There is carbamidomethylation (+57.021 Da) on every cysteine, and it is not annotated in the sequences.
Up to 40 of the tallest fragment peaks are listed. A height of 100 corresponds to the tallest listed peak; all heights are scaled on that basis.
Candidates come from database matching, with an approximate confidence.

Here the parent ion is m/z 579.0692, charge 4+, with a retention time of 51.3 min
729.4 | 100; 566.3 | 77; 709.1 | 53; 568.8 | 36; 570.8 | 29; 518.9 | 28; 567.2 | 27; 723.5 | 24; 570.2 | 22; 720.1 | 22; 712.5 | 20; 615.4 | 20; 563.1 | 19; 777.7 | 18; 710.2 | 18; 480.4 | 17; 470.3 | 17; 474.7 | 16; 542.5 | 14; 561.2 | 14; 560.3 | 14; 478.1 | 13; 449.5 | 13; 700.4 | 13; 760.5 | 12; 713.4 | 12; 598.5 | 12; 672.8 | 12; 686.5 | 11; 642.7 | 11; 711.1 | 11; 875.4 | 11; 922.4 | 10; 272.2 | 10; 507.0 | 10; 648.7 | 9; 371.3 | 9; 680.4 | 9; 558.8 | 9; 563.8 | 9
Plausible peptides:
- KGATLAFAHGFSIHYNQVVPR (prob. 98%)
Chemical formula: C107H161N31O27
Mass error: +12.9 ppm
Cleavages seen: 11 of 20
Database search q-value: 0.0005
Order taken from the database: G2-A8, F11-I13, P20-R21
Identified fragments:
729.4 | 100 "y20^3"; 566.3 | 77 "unassigned"; 709.1 | 53 "y12^2"; 568.8 | 36 "unassigned"; 570.8 | 29 "unassigned"; 518.9 | 28 "y13^3"; 567.2 | 27 "unassigned"; 723.5 | 24 "unassigned"; 570.2 | 22 "unassigned"; 720.1 | 22 "b14^2"; 712.5 | 20 "y6"; 615.4 | 20 "unassigned"; 563.1 | 19 "unassigned"; 777.7 | 18 "y13^2"; 710.2 | 18 "unassigned"; 480.4 | 17 "unassigned"; 470.3 | 17 "y4"; 474.7 | 16 "unassigned"; 542.5 | 14 "unassigned"; 561.2 | 14 "unassigned"; 560.3 | 14 "unassigned"; 478.1 | 13 "b10^2"; 449.5 | 13 "b9^2"; 700.4 | 13 "unassigned"; 760.5 | 12 "b8"; 713.4 | 12 "y6+i"; 598.5 | 12 "y5"; 672.8 | 12 "unassigned"; 686.5 | 11 "unassigned"; 642.7 | 11 "unassigned"; 711.1 | 11 "unassigned"; 875.4 | 11 "y7"; 922.4 | 10 "y16^2 or b17^2"; 272.2 | 10 "y2"; 507.0 | 10 "y8^2"; 648.7 | 9 "unassigned"; 371.3 | 9 "y3"; 680.4 | 9 "y11^2"; 558.8 | 9 "unassigned"; 563.8 | 9 "unassigned"

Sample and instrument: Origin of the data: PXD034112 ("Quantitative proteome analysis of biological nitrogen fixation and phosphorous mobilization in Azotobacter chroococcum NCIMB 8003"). Recorded for this sample: organism: Azotobacter chroococcum; strain: NCIMB 8003; material: cells. The proteins had been digested by trypsin. Peptides were fragmented with CID and the spectra were recorded on Orbitrap Fusion. MS2 resolution: low (0.5 m/z tolerance).